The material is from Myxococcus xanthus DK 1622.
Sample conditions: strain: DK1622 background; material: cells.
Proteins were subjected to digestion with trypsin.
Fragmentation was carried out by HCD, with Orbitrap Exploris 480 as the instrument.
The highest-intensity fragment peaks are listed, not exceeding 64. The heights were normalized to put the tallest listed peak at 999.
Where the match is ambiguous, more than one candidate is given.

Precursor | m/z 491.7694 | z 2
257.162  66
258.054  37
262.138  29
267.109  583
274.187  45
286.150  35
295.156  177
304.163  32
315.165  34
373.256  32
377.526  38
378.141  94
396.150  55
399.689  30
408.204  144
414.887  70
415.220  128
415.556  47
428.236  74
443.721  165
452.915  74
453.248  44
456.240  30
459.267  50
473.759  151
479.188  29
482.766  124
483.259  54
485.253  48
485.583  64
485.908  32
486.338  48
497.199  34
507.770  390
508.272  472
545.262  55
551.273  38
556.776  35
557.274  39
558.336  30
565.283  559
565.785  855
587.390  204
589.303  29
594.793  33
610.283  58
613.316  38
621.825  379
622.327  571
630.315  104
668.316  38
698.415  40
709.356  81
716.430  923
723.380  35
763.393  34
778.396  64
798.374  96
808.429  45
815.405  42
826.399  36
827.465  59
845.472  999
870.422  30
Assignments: y2 +VR = 274.187, y3 +V = 373.256, y4 +L = 486.338, y5 +T = 587.390, y6 +E = 716.430, y7 +E = 845.472, b2 +HE = 267.109, b3 +E = 396.150, b4 +T = 497.199, b5 +L = 610.283, b6 +V = 709.356, y2-NH3 = 257.162, y6-H2O = 698.415, y7-H2O = 827.465, b3-H2O = 378.141, b4-H2O = 479.188, precursor-H2O++ = 482.766, precursor-NH3++ = 483.259
Ranking: {"HEETLVVR": "very strong"}
Modified residues: none
Theoretical neutral mass: 981.5243 Da
Precursor mass error: -0.1 ppm
Intensity explained: 39%
Cleavages seen: 6 of 7
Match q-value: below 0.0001
Taxon: Myxococcus xanthus